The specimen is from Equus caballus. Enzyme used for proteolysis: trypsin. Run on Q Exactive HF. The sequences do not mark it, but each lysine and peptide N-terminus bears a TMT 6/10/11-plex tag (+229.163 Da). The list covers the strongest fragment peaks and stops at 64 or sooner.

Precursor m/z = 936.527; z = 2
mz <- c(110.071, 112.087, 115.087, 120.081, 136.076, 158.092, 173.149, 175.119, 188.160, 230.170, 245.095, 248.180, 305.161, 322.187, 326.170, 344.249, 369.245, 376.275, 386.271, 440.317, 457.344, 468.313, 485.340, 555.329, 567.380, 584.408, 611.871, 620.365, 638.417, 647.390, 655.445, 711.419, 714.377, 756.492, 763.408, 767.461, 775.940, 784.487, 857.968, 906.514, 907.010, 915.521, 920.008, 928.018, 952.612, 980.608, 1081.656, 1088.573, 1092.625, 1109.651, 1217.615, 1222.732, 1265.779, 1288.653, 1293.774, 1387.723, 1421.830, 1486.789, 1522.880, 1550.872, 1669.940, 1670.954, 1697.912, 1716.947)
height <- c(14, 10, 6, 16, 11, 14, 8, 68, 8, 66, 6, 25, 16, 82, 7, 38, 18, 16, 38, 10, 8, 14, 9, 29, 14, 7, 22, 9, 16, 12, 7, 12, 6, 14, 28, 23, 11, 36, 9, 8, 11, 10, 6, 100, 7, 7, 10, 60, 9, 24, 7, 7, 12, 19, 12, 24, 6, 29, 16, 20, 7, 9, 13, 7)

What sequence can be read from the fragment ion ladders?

Precursor: m/z 936.527; charge: 2+; neutral mass: 1871.039 Da.

For the y series, read from the C-terminus and start from water plus a proton (19.018):
y1 175.119: +156.101 = R
y2 322.187: +147.068 = F
y? 763.408: +441.221 = an unassigned stretch
y? 1088.573: +325.165 = an unassigned stretch
y? 1217.615: +129.042 = E
y? 1288.653: +71.038 = A
y? 1387.723: +99.070 = V
y? 1486.789: +99.066 = V
The gap from the last y ion to the whole peptide (MH+) is 385.26, which corresponds to R with the terminal +229.16

The b ions, taken from the N-terminus, build up from a proton (1.007):
b1 386.271: +385.264 = R with the terminal +229.16
b2 485.340: +99.069 = V
b3 584.408: +99.068 = V
b4 655.445: +71.037 = A
b5 784.487: +129.042 = E
b7 980.608: +196.121 = a gap consistent with P + V
b8 1109.651: +129.043 = E
b9 1222.732: +113.081 = L/I
b10 1293.774: +71.042 = A
b11 1421.830: +128.056 = Q
b12 1550.872: +129.042 = E
Step from the final b ion to the whole peptide (MH+ - H2O): 303.16 = a gap consistent with F + R

Partial sequence: RVVAE<gap 196.121>ELAQEFR. L stands for leucine or isoleucine, which have the same mass.

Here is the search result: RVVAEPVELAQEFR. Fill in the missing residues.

The gap of 196.121 is PV, calculated 196.121.
The whole peptide comes to 1871.047 Da, against 1871.039 measured.

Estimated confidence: 99%
Labelled peaks: imm. R-NH3 at 112.09, imm. F at 120.08, y1-NH3 at 158.09, y1 at 175.12, intact tag at 230.17, y2-NH3 at 305.16, y2 at 322.19, internal-EPV at 326.17, b1 at 386.27, a2 at 457.34, b2-NH3 at 468.31, b2 at 485.34, b8++ at 555.33, b3-NH3 at 567.38, b3 at 584.41, b9++ at 611.87, b4-NH3 at 638.42, b10++ at 647.39, b4 at 655.45, b11++ at 711.42, a5 at 756.49, y6 at 763.41, b5-NH3 at 767.46, b12++ at 775.94, b5 at 784.49, p-NH3++ at 928.02, a7 at 952.61, b7 at 980.61, a8 at 1081.66, y9 at 1088.57, b8-NH3 at 1092.63, b8 at 1109.65, y10 at 1217.62, b9 at 1222.73, a10 at 1265.78, y11 at 1288.65, b10 at 1293.77, y12 at 1387.72, b11 at 1421.83, y13 at 1486.79, a12 at 1522.88, b12 at 1550.87